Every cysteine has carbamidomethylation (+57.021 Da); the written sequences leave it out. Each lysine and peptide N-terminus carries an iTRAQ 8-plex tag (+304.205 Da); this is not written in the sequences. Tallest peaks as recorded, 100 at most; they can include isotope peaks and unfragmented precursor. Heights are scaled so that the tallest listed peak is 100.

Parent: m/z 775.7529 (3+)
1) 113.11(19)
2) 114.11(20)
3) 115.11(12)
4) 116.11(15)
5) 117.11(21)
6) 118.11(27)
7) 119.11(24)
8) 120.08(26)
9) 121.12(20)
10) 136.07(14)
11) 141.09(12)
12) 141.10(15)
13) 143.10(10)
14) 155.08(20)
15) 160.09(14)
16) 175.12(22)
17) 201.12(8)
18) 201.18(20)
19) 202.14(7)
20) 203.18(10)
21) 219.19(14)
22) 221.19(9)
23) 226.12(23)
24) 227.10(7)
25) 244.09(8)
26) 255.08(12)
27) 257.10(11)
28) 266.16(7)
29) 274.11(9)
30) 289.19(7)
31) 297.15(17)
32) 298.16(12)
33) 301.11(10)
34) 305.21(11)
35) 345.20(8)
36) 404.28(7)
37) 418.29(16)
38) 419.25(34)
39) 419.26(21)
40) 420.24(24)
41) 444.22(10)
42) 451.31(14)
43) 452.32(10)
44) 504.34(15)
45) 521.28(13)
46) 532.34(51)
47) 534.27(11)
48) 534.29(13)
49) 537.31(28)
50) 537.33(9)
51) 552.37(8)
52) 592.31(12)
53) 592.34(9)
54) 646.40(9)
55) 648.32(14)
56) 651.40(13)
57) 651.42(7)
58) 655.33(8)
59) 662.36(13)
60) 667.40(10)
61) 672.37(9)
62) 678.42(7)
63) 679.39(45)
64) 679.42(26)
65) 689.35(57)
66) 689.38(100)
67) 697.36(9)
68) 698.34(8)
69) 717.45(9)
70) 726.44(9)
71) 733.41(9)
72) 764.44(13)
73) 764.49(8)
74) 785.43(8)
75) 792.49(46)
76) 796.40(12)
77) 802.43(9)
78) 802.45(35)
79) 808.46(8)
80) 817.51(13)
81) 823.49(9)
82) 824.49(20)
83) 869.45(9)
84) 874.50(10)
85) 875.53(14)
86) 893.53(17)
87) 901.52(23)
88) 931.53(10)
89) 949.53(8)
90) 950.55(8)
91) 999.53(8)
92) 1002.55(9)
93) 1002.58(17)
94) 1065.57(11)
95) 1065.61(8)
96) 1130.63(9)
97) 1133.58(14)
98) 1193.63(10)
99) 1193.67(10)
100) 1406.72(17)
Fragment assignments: [(175.12, "y1+ +R"), (521.28, "y5+"), (592.31, "y6+ +A"), (689.38, "y7+ +P"), (802.45, "y8+ +L"), (901.52, "y9+ +V"), (1002.58, "y10+ +T"), (419.26, "b1+ +N"), (532.34, "b2+ +L"), (679.42, "b3+ +F"), (792.49, "b4+ +L"), (893.53, "b5+ +T"), (950.55, "b6+ +G"), (785.43, "y8-NH3+"), (875.53, "b5-H2O+"), (1406.72, "b10-H2O+"), (504.34, "a2+"), (651.42, "a3+"), (226.12, "int PAG"), (297.15, "int PAGA"), (444.22, "int PAGAF"), (305.21, "intact tag"), (113.11, "tag reporter"), (114.11, "tag reporter"), (115.11, "tag reporter"), (116.11, "tag reporter"), (117.11, "tag reporter"), (118.11, "tag reporter"), (119.11, "tag reporter"), (121.12, "tag reporter")]
ID: NLFLTGNQMTVLPAGAFAR, probability 0.90
Modified residues: only the fixed ones; Theoretical neutral mass: 2324.2618 Da; Precursor mass error: -10.7 ppm; Matched intensity: 43%; Bond coverage: 13 of 18; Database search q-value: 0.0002; Protein's organism: Mus musculus; Order taken from the database: N7-M9, G15-A18

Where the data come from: The sample material stems from Mus musculus. Sample conditions: material: cultured fibroblast cells; time: 24 h treatment; medium: DMEM with 10% fetal bovine serum; mixed in run: normal NIH-3T3 and Ras-transformed NIH-3T3 cells treated with vehicle (DMSO), geldanamycin, PU-H71 or pochoxime A. For digestion, trypsin was used. Measured on TripleTOF 5600.